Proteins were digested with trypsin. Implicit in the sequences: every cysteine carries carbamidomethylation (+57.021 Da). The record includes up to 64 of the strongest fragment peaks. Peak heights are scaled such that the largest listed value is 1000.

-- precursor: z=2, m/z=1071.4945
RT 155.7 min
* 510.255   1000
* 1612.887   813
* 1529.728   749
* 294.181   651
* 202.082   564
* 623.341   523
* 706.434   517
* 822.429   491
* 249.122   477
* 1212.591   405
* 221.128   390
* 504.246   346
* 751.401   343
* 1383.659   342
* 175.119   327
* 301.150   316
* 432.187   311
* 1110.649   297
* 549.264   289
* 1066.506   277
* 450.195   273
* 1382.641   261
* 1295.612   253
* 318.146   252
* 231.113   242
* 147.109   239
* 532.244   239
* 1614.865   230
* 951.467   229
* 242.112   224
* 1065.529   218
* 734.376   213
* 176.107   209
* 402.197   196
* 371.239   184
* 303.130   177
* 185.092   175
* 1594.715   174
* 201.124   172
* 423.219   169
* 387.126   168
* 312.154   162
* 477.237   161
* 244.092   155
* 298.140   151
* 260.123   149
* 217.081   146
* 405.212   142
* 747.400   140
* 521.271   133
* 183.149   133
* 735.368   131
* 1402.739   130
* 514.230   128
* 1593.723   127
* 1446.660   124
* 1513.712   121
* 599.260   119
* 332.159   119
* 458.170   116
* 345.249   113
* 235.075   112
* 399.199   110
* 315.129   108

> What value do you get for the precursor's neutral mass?
Neutral mass: 2140.974 Da; formula: (m/z − 1.00728) × 2.

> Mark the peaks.
  294.181 y2 +FK
  423.219 y3 +E
  510.255 y4 +S
  623.341 y5 +I
  751.401 y6 +Q
  822.429 y7 +A
  951.467 y8 +E
  1065.529 y9 +N
  1212.591 y10 +F
  1446.660 y12 +SM[Oxidation]
  1593.723 y13 +F
  249.122 b2 +FT
  450.195 b4 +SN
  549.264 b5 +V
  405.212 y3-H2O
  734.376 y6-NH3
  1529.728 y13-CH4SO
  231.113 b2-H2O
  318.146 b3-H2O
  432.187 b4-H2O
  532.244 b5-NH3
  221.128 a2
  521.271 a5
  201.124 internal-IS
  202.082 internal-SN
  217.081 internal-SE
  235.075 internal-SM[Oxidation]
  244.092 internal-NE
  301.150 internal-SNV
  303.130 internal-TSN
  315.129 internal-NEA
  402.197 internal-TSNV
  477.237 internal-ISEF
  1594.715 y13 iso1

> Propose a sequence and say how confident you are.
FTSNVFSM[Oxidation]FNEAQISEFK
Reliability: secure, 99%
Alternative assignments: nothing close

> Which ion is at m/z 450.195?
At m/z 450.195: b4, corresponding to the first 4 residues (FTSN), charge 1+.